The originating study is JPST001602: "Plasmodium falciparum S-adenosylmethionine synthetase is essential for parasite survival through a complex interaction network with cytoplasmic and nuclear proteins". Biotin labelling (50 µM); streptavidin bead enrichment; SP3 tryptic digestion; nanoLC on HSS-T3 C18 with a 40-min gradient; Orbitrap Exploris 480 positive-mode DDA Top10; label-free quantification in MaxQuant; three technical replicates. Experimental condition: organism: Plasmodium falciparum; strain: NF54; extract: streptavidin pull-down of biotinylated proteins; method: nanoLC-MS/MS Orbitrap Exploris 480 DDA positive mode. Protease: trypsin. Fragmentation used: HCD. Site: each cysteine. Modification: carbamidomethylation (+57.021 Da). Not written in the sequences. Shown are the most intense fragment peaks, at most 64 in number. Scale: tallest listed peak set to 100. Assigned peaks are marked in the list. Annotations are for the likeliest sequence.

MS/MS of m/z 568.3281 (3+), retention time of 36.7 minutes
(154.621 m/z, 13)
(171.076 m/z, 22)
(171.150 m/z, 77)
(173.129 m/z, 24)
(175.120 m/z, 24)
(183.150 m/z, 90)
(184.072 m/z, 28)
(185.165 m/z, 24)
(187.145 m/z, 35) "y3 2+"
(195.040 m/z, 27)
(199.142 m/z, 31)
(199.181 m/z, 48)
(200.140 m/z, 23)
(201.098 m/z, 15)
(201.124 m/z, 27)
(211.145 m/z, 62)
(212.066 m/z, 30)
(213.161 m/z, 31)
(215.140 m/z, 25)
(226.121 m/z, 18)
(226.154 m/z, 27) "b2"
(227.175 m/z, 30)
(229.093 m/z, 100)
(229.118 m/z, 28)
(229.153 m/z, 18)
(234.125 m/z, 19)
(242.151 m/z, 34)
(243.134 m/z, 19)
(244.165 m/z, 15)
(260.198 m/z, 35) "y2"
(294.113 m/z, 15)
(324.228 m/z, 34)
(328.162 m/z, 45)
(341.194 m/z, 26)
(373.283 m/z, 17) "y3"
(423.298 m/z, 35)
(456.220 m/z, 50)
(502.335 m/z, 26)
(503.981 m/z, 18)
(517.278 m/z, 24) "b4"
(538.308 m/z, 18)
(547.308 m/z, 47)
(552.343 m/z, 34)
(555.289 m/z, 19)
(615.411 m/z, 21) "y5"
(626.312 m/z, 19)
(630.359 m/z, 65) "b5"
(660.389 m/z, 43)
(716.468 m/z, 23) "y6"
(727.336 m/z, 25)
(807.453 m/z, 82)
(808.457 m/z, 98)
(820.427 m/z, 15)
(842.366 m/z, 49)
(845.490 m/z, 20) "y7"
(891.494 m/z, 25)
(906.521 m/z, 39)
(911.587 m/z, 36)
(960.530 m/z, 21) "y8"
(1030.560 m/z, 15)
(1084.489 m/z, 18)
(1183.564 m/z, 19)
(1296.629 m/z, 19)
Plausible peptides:
1) KPQYLIDETIEILK [90%]
Formula: C79H131N17O24 | Calculated monoisotopic mass: 1701.9553 Da | Precursor error: +4.2 ppm | Explained intensity: 14% | Bond coverage: 9 of 13 | Residues the ladder does not order: K1-P2, Q3-Y4, I10-E11, L13-K14
Probably co-isolated: NNVFLQMLR (2+, m/z 567.81): y1 175.12, b2 229.09, b3 328.16, y5 660.39, y6 807.45, y7 906.52